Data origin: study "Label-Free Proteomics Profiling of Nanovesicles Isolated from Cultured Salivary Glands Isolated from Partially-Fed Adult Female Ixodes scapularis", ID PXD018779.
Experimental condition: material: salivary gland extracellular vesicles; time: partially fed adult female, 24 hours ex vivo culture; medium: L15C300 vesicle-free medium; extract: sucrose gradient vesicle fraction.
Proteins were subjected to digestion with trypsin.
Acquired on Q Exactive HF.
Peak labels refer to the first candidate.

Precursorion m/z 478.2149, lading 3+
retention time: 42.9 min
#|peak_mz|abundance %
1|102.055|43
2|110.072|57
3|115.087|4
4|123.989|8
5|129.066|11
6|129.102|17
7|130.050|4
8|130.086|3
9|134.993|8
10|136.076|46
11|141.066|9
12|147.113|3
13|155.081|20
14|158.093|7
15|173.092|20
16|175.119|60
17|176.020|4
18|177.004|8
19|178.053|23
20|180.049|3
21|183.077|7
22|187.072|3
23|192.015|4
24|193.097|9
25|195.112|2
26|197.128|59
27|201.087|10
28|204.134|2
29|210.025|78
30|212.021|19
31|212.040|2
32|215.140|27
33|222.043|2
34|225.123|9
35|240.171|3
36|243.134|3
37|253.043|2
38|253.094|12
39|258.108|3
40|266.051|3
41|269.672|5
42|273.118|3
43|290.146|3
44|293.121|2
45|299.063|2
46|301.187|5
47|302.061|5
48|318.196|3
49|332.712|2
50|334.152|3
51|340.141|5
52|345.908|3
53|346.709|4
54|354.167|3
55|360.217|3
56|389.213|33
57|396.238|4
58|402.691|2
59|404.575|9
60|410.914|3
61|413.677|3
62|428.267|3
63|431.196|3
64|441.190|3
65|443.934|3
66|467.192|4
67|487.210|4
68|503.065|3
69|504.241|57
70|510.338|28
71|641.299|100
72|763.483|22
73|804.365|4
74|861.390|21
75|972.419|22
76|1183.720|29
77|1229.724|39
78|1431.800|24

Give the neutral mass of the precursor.
Computed: 1431.623 Da. Method: (m/z − 1.00728) × 3.

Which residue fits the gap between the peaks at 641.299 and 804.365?
Delta = 163.066; match: tyrosine (Y) (residue mass 163.063).

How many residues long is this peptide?
A total of 12 residues.

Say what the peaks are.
{"y1": 175.119, "y2": 290.146, "y3": 389.213, "y3++": 195.112, "y4": 504.241, "y5": 641.299, "y6": 804.365, "y6++": 402.691, "y7": 861.390, "y7++": 431.196, "b2": 243.134, "y1-NH3": 158.093, "y2-NH3": 273.118, "y4-NH3": 487.210, "y8-H2O": 972.419, "b2-H2O": 225.123, "b3-H2O": 354.167, "a1": 102.055, "a2": 215.140, "internal EA-CO": 173.092, "internal EA-H2O": 183.077, "internal EG": 187.072, "internal EA": 201.087, "internal HD": 253.094, "internal AEG": 258.108, "internal HDVD": 467.192, "H immonium": 110.072, "Y immonium": 136.076}

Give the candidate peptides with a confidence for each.
ELEAEGYHDVDR
Confidence: very strong

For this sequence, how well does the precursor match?
theoretical_mz=478.2162; error=-2.6 ppm.

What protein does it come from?
Putative spectrin beta chain (A0A4D5RSV6), residues 463 to 474; number of other genes with the same peptide: 2.

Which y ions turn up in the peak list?
y1, y2, y3, y4, y5, y6 and y7.

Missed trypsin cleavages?
The peptide contains none.